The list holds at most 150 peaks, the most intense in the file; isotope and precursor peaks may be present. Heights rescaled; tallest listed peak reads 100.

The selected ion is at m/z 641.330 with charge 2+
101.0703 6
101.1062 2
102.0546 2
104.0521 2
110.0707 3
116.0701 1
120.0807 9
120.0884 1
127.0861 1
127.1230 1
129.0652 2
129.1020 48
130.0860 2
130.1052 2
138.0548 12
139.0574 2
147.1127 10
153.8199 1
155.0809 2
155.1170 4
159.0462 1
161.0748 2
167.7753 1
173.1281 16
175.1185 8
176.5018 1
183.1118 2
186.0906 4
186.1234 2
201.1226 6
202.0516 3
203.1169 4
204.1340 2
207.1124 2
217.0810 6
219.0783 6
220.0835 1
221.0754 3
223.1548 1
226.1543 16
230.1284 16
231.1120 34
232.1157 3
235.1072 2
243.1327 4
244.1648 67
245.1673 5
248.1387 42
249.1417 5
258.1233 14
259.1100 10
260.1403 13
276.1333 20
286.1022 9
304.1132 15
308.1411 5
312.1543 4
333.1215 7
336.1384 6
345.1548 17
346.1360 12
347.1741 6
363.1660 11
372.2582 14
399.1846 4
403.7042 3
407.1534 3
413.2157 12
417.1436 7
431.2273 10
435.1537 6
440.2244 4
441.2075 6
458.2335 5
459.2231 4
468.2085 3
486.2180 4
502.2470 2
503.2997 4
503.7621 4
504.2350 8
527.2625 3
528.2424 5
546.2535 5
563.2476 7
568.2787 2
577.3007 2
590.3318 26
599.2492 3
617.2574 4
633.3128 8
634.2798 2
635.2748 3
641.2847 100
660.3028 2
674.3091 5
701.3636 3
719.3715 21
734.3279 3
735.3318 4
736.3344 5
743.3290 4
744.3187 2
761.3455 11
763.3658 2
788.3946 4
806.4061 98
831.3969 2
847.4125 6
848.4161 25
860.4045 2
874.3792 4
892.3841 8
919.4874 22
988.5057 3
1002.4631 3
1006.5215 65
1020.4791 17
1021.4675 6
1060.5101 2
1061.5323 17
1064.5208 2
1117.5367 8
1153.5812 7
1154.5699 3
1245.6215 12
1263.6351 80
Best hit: QFSISESMKPK
How sure: 0.99
Modified residues: none
Molecular formula: C56H92N14O18S
Calculated mass: 1280.6435 Da
Bond coverage: 10 of 10
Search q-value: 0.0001
Neutral mass: 1280.645 Da
Order not shown by the fragments: none
Fragment assignments: y1 (147.1127) | y2 (244.1648) | y3 (372.2582) | y4 (503.2997) | y5 (590.3318) | y6 (719.3715) | y7 (806.4061) | y7^2 (403.7042) | y8 (919.4874) | y9 (1006.5215) | y9^2 (503.7621) | y10 (1153.5812) | y10^2 (577.3007) | b2 (276.1333) | b3 (363.1660) | b10^2 (568.2787) | y1-18 (129.1020) | y1-17 (130.0860) | y2-18 (226.1543) | y6-18 (701.3636) | y7-18 (788.3946) | y9-18 (988.5057) | b2-18 (258.1233) | b2-17 (259.1100) | b3-18 (345.1548) | b3-17 (346.1360) | b4-18 (458.2335) | b4-17 (459.2231) | b5-17 (546.2535) | b6-18 (674.3091) | b7-18 (761.3455) | b8-18 (892.3841) | b9-18 (1020.4791) | b9-17 (1021.4675) | b10-18 (1117.5367) | a1 (101.0703) | a2 (248.1387) | internal-SI-28 (173.1281) | internal-SI-18 (183.1118) | internal-SI (201.1226) | internal-FS-28 (207.1124) | internal-SE (217.0810) | internal-SM (219.0783) | internal-FS (235.1072) | internal-MK (260.1403) | internal-SES-18 (286.1022) | internal-SES (304.1132) | internal-SMK (347.1741) | internal-SESM (435.1537) | immonium K (101.1062) | immonium E (102.0546) | immonium M (104.0521) | immonium F (120.0807) | y1-18+i (130.1052) | internal-SM+i (220.0835) | y2+i (245.1673) | a2+i (249.1417)

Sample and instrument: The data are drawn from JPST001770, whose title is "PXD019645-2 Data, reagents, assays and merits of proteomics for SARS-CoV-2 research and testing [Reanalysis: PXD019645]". The peptides come from proteins digested with trypsin. Spectra were acquired on Orbitrap Fusion Lumos.